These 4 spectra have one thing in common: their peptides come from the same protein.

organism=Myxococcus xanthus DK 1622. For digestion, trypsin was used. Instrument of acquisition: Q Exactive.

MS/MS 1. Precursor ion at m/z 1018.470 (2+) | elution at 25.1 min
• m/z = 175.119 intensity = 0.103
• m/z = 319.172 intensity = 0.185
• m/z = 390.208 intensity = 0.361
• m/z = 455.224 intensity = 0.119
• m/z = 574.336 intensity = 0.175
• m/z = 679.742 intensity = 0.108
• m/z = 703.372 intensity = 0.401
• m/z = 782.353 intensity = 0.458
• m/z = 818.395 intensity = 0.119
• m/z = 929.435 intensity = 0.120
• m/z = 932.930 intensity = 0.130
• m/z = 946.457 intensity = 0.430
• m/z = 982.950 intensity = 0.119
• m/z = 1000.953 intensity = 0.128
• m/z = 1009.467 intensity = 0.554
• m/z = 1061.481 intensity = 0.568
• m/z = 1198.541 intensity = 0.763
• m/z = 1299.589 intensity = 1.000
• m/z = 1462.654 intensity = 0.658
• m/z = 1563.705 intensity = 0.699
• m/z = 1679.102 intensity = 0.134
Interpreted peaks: y1 (175.119) | y3 (319.172) | y4 (390.208) | y7 (703.372) | y8 (818.395) | y9 (946.457) | y10 (1061.481) | y11 (1198.541) | y12 (1299.589) | y13 (1462.654) | y14 (1563.705) | y14 2+ (782.353) | y19 2+ (982.950) | y9-NH3 (929.435) | b6-H2O (455.224) | prec-H2O 2+ (1009.467)
Sequence: ATGGSVTYTHDQDEALAGSR [0.99]

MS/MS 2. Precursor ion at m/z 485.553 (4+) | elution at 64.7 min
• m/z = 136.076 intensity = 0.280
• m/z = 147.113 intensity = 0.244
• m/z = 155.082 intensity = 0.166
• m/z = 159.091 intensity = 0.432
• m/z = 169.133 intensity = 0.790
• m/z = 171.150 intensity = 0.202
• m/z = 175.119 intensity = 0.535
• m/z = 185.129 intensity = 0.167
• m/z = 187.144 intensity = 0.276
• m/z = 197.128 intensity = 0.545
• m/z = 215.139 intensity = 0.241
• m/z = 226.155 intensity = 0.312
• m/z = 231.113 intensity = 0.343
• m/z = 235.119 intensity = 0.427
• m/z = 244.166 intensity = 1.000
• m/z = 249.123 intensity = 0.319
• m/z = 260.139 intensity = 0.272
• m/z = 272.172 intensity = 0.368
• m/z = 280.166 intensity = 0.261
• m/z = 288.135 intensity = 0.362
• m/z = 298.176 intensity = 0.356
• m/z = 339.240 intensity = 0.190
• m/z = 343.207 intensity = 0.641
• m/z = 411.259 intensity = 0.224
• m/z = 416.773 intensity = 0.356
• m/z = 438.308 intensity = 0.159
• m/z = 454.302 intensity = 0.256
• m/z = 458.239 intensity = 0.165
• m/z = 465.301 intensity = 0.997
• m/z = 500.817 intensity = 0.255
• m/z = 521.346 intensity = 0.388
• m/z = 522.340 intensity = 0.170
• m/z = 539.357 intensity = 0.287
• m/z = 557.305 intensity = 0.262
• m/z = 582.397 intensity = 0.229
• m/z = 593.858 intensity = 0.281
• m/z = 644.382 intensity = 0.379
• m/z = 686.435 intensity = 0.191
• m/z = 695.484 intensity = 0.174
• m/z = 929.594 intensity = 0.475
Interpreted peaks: y1 (147.113) | y2 (244.166) | y4 (454.302) | y5 (582.397) | y6 (695.484) | y7 2+ (416.773) | y8 (929.594) | y8 2+ (465.301) | y9 2+ (500.817) | y10 2+ (593.858) | y11 2+ (644.382) | b3 (339.240) | b4 (438.308) | b5 (539.357) | y2-H2O (226.155) | b5-H2O (521.346) | int. PV-CO (169.133) | int. TL-CO (187.144) | int. PV (197.128) | int. TL (215.139) | int. PH (235.119) | int. TW-CO (260.139) | int. PVT-H2O (280.166) | int. TW (288.135) | int. PVT (298.176) | int. LPVT (411.259) | int. PHIKPL (686.435) | imm W (159.091)
Sequence: KLPVTLTWAPHIKPLPK [0.99]

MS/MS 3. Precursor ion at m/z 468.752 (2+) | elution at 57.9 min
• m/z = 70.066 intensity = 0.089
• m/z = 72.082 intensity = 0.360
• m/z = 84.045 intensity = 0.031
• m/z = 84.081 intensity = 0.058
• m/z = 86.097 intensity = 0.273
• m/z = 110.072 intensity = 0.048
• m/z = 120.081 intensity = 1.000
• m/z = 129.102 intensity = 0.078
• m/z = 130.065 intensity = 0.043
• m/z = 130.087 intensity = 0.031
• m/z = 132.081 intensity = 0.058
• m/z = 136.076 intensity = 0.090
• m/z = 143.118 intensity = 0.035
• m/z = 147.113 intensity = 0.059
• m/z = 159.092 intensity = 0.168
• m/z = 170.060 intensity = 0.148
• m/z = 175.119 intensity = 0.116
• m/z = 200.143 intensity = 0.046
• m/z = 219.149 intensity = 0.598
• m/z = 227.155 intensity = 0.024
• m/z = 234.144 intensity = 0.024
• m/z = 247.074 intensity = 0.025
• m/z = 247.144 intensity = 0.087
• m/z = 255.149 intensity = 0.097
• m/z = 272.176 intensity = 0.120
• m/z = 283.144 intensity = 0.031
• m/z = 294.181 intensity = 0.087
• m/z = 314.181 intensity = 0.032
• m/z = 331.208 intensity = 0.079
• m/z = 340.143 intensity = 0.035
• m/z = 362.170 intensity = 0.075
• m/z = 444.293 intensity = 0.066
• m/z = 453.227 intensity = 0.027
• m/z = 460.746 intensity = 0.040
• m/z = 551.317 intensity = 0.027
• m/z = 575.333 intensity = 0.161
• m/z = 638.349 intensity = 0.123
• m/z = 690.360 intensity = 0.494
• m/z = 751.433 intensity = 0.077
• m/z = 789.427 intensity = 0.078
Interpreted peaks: y1 (175.119) | y3 (331.208) | y4 (444.293) | y5 (575.333) | y6 (690.360) | y7 (789.427) | b2 (247.144) | b3 (362.170) | y3-NH3 (314.181) | a2 (219.149) | int. DM (247.074) | imm V (72.082) | imm L/I (86.097) | imm F (120.081)
Sequence: FVDMLGVR [0.99]

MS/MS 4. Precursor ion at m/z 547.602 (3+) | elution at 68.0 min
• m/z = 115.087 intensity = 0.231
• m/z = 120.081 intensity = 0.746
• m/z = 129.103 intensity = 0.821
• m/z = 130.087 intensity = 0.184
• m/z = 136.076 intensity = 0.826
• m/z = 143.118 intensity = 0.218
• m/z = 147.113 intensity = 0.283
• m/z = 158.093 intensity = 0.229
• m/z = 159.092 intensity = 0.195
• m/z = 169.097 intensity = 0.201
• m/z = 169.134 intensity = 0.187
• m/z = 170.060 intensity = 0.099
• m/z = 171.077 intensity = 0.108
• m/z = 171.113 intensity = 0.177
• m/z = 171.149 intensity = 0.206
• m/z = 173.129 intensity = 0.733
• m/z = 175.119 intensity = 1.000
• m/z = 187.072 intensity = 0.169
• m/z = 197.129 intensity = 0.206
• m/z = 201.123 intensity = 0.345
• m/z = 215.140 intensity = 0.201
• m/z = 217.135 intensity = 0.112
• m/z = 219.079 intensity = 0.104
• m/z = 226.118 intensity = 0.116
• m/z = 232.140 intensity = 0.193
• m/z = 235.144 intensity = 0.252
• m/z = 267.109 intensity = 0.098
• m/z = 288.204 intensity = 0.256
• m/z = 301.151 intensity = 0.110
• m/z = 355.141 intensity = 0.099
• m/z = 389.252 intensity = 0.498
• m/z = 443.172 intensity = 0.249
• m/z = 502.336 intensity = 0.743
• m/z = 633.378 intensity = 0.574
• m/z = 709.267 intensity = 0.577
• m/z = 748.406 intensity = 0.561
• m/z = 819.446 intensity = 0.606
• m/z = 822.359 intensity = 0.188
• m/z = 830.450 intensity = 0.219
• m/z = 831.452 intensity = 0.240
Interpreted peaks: y1 (175.119) | y2 (288.204) | y3 (389.252) | y4 (502.336) | y5 (633.378) | y6 (748.406) | y7 (819.446) | b2 (267.109) | b6 (709.267) | b6 2+ (355.141) | b7 (822.359) | y1-NH3 (158.093) | int. GL-CO (143.118) | int. GL (171.113) | int. AD (187.072) | int. LT-H2O (197.129) | int. LT (215.140) | int. PC(cam)QG (443.172)
Sequence: EHPC(cam)QGLADMLTLR [0.99]

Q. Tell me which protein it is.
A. N-succinylornithine carbamoyltransferase (argF, Q1D265).

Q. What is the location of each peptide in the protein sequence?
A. FVDMLGVR (104-111), EHPCQGLADMLTLR (147-160), KLPVTLTWAPHIKPLPK (168-184), ATGGSVTYTHDQDEALAGSR (225-244).

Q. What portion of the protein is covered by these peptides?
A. covered=59; length=335 residues; coverage=18%